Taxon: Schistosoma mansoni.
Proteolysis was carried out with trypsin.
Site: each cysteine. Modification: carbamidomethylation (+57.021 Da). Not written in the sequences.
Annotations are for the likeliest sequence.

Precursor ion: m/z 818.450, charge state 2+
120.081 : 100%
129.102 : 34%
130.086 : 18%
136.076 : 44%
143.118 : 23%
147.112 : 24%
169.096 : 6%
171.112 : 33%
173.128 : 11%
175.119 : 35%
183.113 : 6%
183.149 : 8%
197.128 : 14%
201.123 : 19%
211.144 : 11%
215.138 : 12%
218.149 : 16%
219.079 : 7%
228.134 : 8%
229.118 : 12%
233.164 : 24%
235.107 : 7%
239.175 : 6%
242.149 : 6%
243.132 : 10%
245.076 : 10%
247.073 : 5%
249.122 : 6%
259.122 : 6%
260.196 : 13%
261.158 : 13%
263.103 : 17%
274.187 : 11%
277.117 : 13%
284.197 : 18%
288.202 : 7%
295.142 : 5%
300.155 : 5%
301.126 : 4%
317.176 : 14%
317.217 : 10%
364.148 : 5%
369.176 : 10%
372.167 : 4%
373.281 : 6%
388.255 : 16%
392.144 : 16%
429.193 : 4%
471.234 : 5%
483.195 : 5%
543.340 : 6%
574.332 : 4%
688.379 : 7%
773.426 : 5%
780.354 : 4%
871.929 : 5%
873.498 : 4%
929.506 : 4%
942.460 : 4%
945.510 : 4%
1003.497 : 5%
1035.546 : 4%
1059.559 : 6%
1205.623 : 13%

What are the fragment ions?
120.081 [imm. F] | 129.102 [y1-H2O] | 171.112 [b2] | 147.112 [y1] | 143.118 [a2] | 201.123 [y2-NH3] | 130.086 [y1-NH3] | 284.197 [b3] | 388.255 [y4] | 218.149 [y2] | 1205.623 [y10] | 317.217 [y3] | 688.379 [y6] | 242.149 [int(AVA)] | 471.234 [int(NWAV)] | 372.167 [int(NWA)] | 929.506 [y8] | 574.332 [y5]

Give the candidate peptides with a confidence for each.
GILFFELQNWAVAK
Match probability: 99%

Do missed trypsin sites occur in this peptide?
No, none.

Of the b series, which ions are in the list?
b2 and b3.